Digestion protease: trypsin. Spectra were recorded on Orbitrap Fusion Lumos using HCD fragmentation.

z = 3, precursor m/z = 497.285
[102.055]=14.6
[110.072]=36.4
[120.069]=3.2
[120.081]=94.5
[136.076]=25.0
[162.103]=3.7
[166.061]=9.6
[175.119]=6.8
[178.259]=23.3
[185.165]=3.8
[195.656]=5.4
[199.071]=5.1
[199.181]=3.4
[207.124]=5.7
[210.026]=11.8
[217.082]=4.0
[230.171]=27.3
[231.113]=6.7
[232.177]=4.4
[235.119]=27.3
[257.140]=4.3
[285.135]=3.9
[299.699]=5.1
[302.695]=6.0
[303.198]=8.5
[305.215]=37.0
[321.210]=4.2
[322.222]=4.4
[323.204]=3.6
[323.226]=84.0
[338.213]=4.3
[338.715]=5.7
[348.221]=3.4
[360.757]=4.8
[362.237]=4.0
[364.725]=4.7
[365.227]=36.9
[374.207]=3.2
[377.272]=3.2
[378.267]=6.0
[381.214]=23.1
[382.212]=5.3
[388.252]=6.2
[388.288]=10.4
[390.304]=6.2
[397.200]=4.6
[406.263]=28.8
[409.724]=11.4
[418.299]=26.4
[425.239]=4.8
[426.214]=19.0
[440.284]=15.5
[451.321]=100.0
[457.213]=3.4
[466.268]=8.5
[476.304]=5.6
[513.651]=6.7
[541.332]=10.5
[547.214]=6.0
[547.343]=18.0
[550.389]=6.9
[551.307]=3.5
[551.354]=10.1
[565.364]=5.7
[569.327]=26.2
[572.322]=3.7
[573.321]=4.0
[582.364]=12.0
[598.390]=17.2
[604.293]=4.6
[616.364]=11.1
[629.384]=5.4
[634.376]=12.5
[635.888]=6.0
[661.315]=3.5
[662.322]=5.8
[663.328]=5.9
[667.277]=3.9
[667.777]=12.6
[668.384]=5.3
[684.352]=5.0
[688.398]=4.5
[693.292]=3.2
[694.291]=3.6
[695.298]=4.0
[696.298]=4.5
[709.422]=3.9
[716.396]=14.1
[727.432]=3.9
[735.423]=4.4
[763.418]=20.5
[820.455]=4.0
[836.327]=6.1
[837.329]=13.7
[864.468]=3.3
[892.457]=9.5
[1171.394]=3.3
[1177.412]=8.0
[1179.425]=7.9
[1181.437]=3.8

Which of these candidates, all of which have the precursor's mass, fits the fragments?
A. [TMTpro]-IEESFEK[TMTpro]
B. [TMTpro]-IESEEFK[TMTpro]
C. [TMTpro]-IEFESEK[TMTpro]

Selected: B, [TMTpro]-IESEEFK[TMTpro]. Match counts for b and y ions: 5 for A, 9 for B and 3 for C.

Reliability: 98%
Marked peaks: immonium E (102.055) | immonium F (120.081) | y2++ (299.699) | cleaved tag (305.215) | a1+ (390.304) | b1+ (418.299) | y1+ (451.321) | b2+ (547.343) | y2+ (598.390) | b3-H2O+ (616.364) | b3+ (634.376) | y3-H2O+ (709.422) | y3+ (727.432) | a4+ (735.423) | b4+ (763.418) | a5+ (864.468) | b5+ (892.457)